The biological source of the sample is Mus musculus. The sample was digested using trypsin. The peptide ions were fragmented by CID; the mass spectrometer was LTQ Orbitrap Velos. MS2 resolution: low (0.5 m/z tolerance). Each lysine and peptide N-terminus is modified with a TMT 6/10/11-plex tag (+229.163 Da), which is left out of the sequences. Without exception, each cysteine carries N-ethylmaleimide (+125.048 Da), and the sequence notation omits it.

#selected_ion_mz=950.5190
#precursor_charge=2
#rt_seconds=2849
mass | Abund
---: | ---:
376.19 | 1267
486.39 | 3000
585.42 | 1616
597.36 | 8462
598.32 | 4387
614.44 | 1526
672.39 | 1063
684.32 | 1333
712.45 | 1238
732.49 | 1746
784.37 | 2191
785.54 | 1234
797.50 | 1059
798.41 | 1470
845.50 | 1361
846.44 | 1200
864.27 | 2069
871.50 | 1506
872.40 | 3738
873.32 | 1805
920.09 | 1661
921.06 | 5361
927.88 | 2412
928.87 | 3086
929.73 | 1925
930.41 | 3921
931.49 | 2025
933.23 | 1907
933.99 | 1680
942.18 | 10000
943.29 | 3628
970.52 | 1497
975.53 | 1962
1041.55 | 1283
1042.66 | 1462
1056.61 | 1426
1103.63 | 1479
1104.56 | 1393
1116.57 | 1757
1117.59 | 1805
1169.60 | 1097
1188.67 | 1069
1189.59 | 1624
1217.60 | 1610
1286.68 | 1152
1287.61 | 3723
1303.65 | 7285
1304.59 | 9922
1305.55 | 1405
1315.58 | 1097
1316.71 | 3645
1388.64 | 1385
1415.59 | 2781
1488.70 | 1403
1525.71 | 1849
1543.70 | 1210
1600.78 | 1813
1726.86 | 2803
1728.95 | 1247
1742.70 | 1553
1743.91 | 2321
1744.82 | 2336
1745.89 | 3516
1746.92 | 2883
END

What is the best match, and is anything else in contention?
AGQQGLSVAFDLATHR - 0.99

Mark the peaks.
b3+ at 486.39; y5+ at 597.36; y5+ isotope at 598.32; b4+ at 614.44; y6+ at 712.45; b6+ at 784.37; b6+ isotope at 785.54; b7+ at 871.50; y8+ at 930.41; y8+ isotope at 931.49; b8+ at 970.52; b9+ at 1041.55; y10+ at 1116.57; b10+ at 1188.67; y12+ at 1286.68; b11+ at 1303.65; y14-NH3+ at 1525.71

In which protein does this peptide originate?
Methylmalonyl-CoA mutase, mitochondrial (Mmut, P16332), residues 127 to 142.